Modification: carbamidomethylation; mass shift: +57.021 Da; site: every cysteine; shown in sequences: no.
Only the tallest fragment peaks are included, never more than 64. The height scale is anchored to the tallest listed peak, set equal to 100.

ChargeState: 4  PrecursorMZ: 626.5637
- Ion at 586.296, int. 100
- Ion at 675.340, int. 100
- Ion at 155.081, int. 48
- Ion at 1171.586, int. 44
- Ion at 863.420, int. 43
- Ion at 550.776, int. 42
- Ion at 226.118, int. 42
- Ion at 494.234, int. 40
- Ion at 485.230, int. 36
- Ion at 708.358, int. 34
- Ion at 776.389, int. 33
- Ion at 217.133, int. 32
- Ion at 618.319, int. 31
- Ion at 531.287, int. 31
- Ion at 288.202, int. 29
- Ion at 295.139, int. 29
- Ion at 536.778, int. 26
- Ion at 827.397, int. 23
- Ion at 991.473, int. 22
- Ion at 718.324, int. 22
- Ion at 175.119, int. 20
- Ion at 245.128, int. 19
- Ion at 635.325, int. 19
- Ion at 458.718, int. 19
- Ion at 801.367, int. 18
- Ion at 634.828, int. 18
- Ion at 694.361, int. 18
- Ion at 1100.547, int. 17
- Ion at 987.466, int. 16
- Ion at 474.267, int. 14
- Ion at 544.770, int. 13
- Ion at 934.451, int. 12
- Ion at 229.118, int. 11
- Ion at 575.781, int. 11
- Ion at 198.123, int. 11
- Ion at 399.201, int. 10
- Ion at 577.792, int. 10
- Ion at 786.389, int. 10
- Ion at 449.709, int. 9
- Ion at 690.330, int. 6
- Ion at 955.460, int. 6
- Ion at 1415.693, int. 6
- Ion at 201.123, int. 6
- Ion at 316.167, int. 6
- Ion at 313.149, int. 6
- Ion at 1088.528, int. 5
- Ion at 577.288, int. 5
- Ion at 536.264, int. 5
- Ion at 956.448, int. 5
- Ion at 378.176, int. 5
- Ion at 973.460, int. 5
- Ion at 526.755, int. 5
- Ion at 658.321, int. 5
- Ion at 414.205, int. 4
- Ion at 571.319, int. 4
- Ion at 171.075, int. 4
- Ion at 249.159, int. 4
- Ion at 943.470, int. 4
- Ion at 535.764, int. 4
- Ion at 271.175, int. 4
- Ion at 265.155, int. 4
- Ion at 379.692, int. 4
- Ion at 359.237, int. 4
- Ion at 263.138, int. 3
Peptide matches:
1. VETHNHPTAIAPFPGASTGSGGEIR (very strong, 99%)
Calculated monoisotopic mass: 2502.2251 Da
Precursor error: +0.2 ppm
Explained intensity: 83%
Bond coverage: 18 of 24
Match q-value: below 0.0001
Organism: Pseudomonas aeruginosa
Measured neutral mass: 2502.226 Da
Residues whose order the peaks leave open: V1-E2, T3-H6, P7-T8, G22-E23
What each peak is:
155.081: PG internal
175.119: y(1)
201.123: a(2)
217.133: PF-28 internal
226.118: PGA internal
229.118: b(2)
245.128: PF internal
271.175: y(2)-17
288.202: y(2)
313.149: PGAS internal
316.167: APF internal
379.692: y(8)-18^2+
399.201: PFPG internal
449.709: b(8)-18^2+
458.718: b(8)^2+
474.267: y(4)
485.230: b(9)-18^2+
494.234: b(9)^2+
531.287: y(5)
535.764: y(12)-18^2+
536.264: y(12)-18^2+ 13C
544.770: y(12)^2+
550.776: b(10)^2+
577.288: b(11)-18^2+
586.296: b(11)^2+
618.319: y(6)
634.828: b(12)^2+
635.325: b(12)^2+ 13C
658.321: b(20)^3+
675.340: y(7)
690.330: a(6)
708.358: b(13)^2+
718.324: b(6)
776.389: y(8)
863.420: y(9)
934.451: y(10)
943.470: b(19)^2+
973.460: y(11)-18
987.466: b(9)
991.473: y(11)
1088.528: y(12)
1100.547: b(10)
1171.586: b(11)
1415.693: b(13)

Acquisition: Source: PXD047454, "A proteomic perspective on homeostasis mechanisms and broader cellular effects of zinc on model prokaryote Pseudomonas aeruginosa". Sample: Pseudomonas aeruginosa PAO1. Sample details: material: cells; medium: M9 minimal medium; time: 16 h (mid-log phase). The protease here was trypsin. The data come from Q Exactive.